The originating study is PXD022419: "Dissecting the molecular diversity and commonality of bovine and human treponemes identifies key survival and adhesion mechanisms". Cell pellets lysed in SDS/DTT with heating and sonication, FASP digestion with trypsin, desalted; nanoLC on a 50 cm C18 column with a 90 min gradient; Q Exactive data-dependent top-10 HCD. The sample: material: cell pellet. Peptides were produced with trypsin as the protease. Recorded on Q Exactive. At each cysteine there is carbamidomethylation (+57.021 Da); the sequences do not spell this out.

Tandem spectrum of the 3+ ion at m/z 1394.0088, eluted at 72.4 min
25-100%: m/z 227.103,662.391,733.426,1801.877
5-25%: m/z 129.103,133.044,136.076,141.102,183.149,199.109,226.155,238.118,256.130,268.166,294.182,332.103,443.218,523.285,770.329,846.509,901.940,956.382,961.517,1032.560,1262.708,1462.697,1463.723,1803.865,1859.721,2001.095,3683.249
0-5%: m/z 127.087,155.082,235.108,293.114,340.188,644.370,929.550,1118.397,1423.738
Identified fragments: {"y6": 662.39, "b7": 733.43, "internal-PE": 227.10, "y17": 1801.88, "internal-PK": 226.16, "imm(Y)": 136.08, "internal-PGT-H2O": 238.12, "y1-H2O": 129.10, "b5": 523.29, "y10": 1032.56, "imm(C(cam))": 133.04, "y8": 846.51, "internal-PE-CO": 199.11, "b12": 1262.71, "a2": 141.10, "internal-PIG": 268.17, "y2": 294.18, "y14": 1462.70, "internal-PGT": 256.13, "y9": 961.52, "internal-CNG": 332.10, "y6-H2O": 644.37, "internal-GP-CO": 127.09, "internal-AY": 235.11, "internal-GP": 155.08, "internal-YE": 293.11}
Interpretation: APKPEPIGPIYVCNGCAYEYVPELGDEEADIAPGTLFK
Reliability: fairly confident
Chemical formula: C189H283N43O60S2 | Monoisotopic mass: 4178.9857 Da | Bonds covered: 10 of 37 | Precursor neutral mass: 4179.005 Da